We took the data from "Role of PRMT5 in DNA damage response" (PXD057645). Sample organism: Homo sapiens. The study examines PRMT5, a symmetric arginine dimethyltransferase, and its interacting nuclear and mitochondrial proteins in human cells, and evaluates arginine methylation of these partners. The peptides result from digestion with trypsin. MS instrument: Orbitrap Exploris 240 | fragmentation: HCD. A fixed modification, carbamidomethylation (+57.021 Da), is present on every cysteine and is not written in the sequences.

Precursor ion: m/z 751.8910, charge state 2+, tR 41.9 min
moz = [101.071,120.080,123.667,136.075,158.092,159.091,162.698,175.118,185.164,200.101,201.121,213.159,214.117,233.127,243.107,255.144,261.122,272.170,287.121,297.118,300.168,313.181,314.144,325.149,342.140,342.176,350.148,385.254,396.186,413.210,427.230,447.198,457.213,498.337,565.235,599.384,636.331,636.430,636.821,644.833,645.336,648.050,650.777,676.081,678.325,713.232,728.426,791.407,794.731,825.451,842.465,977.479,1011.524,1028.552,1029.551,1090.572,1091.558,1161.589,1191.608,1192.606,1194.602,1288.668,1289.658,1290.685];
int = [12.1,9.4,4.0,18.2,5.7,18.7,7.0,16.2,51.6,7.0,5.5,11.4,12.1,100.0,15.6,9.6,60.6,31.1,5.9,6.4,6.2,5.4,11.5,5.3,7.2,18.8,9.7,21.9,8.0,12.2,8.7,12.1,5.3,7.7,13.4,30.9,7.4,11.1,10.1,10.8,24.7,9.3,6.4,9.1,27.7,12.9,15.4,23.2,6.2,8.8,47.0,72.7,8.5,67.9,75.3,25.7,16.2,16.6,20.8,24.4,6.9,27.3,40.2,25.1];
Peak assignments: none made
Interpretation: unknown